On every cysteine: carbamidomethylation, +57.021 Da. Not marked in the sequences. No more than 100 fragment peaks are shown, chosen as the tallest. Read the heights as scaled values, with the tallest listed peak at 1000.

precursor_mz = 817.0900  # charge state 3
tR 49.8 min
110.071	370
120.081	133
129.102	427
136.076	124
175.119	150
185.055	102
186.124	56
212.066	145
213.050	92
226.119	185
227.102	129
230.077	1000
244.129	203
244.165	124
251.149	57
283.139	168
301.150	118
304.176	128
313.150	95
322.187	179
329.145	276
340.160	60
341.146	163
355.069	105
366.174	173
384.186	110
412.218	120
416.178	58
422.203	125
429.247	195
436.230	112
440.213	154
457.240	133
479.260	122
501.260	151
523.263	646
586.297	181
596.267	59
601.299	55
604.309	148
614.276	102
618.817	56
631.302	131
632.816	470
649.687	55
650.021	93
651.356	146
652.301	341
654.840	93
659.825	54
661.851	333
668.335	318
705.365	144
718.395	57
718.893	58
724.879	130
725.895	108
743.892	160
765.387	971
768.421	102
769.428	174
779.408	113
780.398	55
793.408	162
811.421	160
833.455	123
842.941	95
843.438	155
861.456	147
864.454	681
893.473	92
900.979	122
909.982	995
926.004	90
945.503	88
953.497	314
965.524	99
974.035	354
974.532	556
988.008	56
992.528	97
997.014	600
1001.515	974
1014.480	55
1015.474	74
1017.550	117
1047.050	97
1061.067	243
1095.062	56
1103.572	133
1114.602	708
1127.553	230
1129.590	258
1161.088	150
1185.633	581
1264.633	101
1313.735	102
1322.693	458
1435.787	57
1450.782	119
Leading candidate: KDNVSSPGGATIHALHVLESGGFR, high
Modified residues: none | Formula: C106H169N33O34 | Calculated mass: 2448.2510 Da | Precursor mass error: -1.1 ppm | Matched intensity: 70% | Protein: Pyrroline-5-carboxylate reductase 1, mitochondrial (PYCR1, P32322) | Species: Homo sapiens | Neutral mass: 2448.248 Da | Stretches of unproven order: N3-V4, G8-T11
Marked peaks: y1 +R 175.119; y2 +F 322.187; y4 +GG 436.230; y5 +S 523.263; y6 +E 652.301; y7 +L 765.387; y8 +V 864.454; y9 +H 1001.515; y9²⁺ 501.260; y10 +L 1114.602; y11 +A 1185.633; y12 +H 1322.693; y12²⁺ 661.851; y13 +I 1435.787; y13²⁺ 718.395; y17²⁺ 861.456; y18²⁺ +P 909.982; y19²⁺ +S 953.497; y20²⁺ +S 997.014; y22²⁺ +NV 1103.572; y23²⁺ +D 1161.088; b2 +KD 244.129; b4 +NV 457.240; b6 +SS 631.302; b11 1014.480; b13 +IH 1264.633; b13²⁺ 632.816; b14²⁺ +A 668.335; b15²⁺ +L 724.879; b16²⁺ +H 793.408; b17²⁺ +V 842.941; y2-H2O 304.176; y18-H2O²⁺ 900.979; y20-H2O²⁺ 988.008; y22-NH3²⁺ 1095.062; b2-H2O 226.119; b2-NH3 227.102; b3-H2O 340.160; b3-NH3 341.146; b4-NH3 440.213; b6-NH3 614.276; b8-H2O²⁺ 384.186; b14-NH3²⁺ 659.825; a4 429.247; precursor-NH3³⁺ 811.421; internal DN 230.077; internal IH 251.149; internal PGGA 283.139; internal NVS 301.150; internal DNV 329.145; internal DNVS 416.178; internal HVLE 479.260; Imm-H 110.071; Imm-F 120.081; y13²⁺ iso1 718.893; b17²⁺ iso1 843.438

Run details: Species sampled: Homo sapiens. Fragmentation by HCD.